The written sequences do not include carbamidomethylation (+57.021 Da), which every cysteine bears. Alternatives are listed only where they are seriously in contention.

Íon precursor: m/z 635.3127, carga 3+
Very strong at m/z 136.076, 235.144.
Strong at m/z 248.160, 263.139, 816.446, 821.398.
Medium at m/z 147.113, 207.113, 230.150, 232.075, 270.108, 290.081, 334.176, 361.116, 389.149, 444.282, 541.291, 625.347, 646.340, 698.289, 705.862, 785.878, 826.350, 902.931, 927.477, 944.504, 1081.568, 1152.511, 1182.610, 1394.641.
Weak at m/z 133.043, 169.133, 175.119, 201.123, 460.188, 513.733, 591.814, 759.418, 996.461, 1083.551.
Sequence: VYACEVTHQGLSS[+27.9949]PVTK
Match probability: 45%
Other possibilities: VYACEVTHQGLS[+27.9949]SPVTK (prob. 45%)
The site of the modification is ambiguous.
Assignments (top candidate):
  147.11 y1
  248.16 y2
  444.28 y4
  646.34 y6
  759.42 y7
  816.45 y8
  944.50 y9
  1081.57 y10
  541.29 y10++
  1182.61 y11
  591.81 y11++
  705.86 y13++
  785.88 y14++
  821.40 y15++
  902.93 y16++
  263.14 b2
  334.18 b3
  230.15 y2-H2O
  927.48 y9-NH3
  235.14 a2
  201.12 int VT
  232.08 int AC
  290.08 int CE
  361.12 int ACE
  389.15 int CEV
  460.19 int ACEV
  133.04 immonium C(cam)
  136.08 immonium Y

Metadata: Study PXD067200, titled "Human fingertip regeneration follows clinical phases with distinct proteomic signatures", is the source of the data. Sampled organism(s): Homo sapiens. The sample: material: wound fluid; clinical group: fingertip amputation wound; treatment: silicone finger cap. Digest: trypsin. Spectra were acquired on Q Exactive HF.